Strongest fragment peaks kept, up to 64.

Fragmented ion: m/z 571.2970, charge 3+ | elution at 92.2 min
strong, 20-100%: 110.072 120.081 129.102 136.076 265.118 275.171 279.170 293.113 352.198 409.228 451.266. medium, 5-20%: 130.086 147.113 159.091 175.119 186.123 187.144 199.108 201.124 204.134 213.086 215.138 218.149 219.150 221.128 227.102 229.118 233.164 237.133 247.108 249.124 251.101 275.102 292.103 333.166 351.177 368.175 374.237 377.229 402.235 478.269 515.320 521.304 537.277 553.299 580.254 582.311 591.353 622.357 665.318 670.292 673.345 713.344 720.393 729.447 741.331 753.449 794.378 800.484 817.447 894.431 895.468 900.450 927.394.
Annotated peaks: 110.072 [imm H]; 129.102 [y1-H2O]; 130.086 [y1-NH3]; 147.113 [y1]; 187.144 [a2]; 201.124 [y2-NH3]; 215.138 [b2]; 218.149 [y2]; 352.198 [b3]; 368.175 [int(HVM)]; 377.229 [y7-CH4SO++]; 409.228 [y7++]; 451.266 [b4]; 478.269 [y4]; 582.311 [b5]; 591.353 [y5]; 720.393 [y6]; 753.449 [y7-CH4SO]; 794.378 [b7]; 817.447 [y7]
Likeliest peptide: TIHVMPDTPEIM(ox)LAK
Confidence: near certain
Modifications: oxidation on M12 | Chemical formula: C75H126N18O23S2 | Protein match: Nebulin (Neb, A0A571BF58) | Position in protein: 3700-3714 | Observed mass: 1710.869 Da
Probably co-isolated: EVIATLLPSAK, 2+, precursor 571.35. Ions: 229.118 [b2]; 402.235 [y4]; 515.320 [y5]; 729.447 [y7]; 800.484 [y8]

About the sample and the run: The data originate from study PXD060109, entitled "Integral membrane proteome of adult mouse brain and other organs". The sample under study is from Mus musculus. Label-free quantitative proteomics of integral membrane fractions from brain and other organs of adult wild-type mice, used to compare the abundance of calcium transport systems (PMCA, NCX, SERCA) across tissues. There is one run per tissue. Proteolysis was carried out with trypsin.